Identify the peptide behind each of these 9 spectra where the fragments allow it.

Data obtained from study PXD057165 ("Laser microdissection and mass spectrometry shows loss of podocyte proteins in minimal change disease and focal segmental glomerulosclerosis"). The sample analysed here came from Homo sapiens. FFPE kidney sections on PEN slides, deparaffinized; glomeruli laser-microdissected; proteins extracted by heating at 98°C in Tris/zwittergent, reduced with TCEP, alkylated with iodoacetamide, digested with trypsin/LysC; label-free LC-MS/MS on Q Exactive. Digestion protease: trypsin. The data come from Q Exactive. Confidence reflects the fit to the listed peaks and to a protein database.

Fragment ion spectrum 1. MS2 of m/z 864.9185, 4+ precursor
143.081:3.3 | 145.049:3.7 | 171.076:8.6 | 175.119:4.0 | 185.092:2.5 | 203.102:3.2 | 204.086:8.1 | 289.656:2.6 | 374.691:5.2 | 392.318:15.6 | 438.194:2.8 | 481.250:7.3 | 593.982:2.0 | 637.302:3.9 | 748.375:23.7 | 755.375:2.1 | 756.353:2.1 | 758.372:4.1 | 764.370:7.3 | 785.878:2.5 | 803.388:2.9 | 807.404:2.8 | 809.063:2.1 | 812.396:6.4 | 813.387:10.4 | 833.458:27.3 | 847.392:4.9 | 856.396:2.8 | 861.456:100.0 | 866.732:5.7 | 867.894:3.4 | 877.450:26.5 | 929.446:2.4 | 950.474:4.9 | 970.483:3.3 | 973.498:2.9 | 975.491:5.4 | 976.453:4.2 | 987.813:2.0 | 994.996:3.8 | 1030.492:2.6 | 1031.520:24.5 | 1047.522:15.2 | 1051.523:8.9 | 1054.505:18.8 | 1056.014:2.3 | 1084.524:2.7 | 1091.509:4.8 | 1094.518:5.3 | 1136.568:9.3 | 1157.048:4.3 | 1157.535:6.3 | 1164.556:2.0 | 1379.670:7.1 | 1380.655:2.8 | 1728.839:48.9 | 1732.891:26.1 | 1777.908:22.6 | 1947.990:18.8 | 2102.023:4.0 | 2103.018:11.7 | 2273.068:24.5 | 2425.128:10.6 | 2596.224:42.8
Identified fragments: no ion series assigned
Proposed sequence: no confident match

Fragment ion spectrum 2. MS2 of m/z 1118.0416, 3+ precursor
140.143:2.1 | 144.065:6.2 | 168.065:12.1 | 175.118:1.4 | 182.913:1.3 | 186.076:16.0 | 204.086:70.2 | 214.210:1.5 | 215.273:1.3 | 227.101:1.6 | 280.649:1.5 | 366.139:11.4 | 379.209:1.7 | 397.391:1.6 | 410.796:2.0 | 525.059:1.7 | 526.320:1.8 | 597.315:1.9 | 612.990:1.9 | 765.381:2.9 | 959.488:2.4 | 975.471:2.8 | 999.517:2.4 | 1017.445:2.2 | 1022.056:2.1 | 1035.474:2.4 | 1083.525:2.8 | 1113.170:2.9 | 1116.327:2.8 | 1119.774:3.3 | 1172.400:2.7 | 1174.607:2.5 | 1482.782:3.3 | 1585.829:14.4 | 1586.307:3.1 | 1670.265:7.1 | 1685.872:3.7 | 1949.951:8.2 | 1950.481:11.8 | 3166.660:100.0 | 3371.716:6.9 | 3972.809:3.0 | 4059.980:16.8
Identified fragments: no ion series assigned
Proposed sequence: no confident match

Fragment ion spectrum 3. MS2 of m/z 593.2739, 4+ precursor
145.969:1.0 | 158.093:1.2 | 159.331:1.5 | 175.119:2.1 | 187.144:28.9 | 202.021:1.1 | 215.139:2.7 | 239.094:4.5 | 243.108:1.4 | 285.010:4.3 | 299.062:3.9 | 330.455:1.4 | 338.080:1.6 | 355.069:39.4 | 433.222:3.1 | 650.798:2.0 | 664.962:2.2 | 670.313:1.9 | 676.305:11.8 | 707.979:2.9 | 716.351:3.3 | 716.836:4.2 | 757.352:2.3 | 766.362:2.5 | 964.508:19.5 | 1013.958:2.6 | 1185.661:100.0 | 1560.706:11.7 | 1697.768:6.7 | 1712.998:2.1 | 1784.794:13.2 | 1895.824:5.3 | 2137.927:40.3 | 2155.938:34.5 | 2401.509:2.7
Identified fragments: 175.12 [y1], 1560.71 [y12], 1697.77 [y13], 1784.79 [y14], 1013.96 [y16^2], 676.31 [y16^3], 2155.94 [y17], 215.14 [b2], 158.09 [y1-NH3], 1895.82 [y15-NH3], 2137.93 [y17-H2O], 187.14 [a2], 243.11 [internal NQ]
Proposed sequence: TLENQSHETLERENQEC(cam)PR [strong]
Molecular formula: C94H152N32O38S; Theoretical neutral mass: 2369.0666 Da; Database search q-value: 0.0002; Species: Homo sapiens

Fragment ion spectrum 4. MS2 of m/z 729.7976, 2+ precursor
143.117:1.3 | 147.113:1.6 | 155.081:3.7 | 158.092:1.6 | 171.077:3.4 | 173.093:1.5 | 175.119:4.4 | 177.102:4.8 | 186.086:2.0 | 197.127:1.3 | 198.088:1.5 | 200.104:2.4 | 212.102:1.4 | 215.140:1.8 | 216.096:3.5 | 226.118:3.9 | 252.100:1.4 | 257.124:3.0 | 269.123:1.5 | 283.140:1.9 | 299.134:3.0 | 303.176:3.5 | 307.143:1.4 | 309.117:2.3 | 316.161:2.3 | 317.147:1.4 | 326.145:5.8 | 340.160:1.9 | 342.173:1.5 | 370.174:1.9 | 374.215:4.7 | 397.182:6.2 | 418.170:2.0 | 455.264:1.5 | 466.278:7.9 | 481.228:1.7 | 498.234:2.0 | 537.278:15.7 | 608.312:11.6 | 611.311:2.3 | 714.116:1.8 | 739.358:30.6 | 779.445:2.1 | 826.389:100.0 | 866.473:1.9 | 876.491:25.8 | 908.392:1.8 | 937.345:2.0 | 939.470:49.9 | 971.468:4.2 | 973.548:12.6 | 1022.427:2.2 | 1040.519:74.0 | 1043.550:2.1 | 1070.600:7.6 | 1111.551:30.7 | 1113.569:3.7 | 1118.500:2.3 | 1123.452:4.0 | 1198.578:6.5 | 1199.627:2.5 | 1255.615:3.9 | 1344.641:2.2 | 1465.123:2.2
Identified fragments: no ion series assigned
Proposed sequence: unknown

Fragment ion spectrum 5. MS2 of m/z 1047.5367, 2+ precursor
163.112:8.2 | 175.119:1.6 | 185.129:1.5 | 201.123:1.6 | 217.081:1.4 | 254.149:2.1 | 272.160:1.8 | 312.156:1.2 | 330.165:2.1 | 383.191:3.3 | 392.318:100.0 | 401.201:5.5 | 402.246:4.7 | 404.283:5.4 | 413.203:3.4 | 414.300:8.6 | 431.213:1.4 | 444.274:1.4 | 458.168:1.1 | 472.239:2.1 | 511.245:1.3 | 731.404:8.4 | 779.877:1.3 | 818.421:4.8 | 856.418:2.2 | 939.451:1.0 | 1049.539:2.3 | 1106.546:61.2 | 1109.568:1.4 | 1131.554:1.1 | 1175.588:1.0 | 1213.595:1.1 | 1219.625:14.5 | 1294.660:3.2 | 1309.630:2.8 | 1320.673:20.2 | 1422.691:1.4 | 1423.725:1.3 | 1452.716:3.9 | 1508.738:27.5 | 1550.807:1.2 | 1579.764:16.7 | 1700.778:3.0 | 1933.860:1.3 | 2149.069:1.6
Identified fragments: 175.12 [y1], 402.25 [y3], 731.40 [y6], 1106.55 [y9], 1219.63 [y10], 1320.67 [y11], 1508.74 [y13], 1579.76 [y14], 185.13 [b2], 272.16 [b3], 401.20 [b4], 254.15 [b3-H2O], 383.19 [b4-H2O], 856.42 [b9-H2O], 201.12 [internal LS], 217.08 [internal SE], 312.16 [internal LSE-H2O], 330.17 [internal LSE]
Proposed sequence: ALSEIAGMTLPYDTLDQVR selected as M+1 [strong]
Molecular formula: C91H149N23O31S; Theoretical neutral mass: 2092.0511 Da

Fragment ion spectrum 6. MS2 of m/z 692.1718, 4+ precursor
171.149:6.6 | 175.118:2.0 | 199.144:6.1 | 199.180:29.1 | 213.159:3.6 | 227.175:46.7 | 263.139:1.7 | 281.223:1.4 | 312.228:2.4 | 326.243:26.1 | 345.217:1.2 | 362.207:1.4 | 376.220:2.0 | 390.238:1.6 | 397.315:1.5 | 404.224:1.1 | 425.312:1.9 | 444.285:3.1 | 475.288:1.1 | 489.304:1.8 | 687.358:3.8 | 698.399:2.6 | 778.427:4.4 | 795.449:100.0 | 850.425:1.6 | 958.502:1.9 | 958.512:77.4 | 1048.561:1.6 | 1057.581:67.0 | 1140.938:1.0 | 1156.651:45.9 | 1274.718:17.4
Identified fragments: no ion series assigned
Proposed sequence: no confident match

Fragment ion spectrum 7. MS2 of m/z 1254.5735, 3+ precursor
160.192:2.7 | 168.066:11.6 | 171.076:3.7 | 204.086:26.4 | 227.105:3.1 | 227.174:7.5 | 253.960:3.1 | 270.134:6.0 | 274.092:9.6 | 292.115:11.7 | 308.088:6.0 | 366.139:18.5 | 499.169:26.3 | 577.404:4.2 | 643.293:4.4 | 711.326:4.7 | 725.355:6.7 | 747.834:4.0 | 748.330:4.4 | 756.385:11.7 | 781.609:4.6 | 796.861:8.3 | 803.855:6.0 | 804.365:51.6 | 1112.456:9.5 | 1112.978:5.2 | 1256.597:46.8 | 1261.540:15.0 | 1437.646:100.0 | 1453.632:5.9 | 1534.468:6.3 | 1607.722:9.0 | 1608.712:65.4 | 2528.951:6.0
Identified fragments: no ion series assigned
Proposed sequence: no confident match

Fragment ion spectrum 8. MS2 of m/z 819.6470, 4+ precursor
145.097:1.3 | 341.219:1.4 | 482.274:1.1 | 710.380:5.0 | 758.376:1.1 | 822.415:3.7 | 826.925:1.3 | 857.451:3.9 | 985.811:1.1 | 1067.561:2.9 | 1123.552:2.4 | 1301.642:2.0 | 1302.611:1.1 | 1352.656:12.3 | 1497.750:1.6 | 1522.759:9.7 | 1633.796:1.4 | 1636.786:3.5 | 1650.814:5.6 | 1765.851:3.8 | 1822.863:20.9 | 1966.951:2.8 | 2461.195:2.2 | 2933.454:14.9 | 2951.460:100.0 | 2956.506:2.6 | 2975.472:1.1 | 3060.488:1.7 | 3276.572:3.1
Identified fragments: no ion series assigned
Proposed sequence: unknown

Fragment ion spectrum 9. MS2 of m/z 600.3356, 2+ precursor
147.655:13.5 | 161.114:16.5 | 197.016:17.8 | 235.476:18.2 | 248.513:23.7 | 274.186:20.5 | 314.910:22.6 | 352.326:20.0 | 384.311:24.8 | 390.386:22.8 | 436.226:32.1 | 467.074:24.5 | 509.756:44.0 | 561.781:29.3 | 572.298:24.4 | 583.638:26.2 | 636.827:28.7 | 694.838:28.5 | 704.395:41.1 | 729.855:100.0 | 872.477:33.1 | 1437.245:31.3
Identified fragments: no ion series assigned
Proposed sequence: no reliable match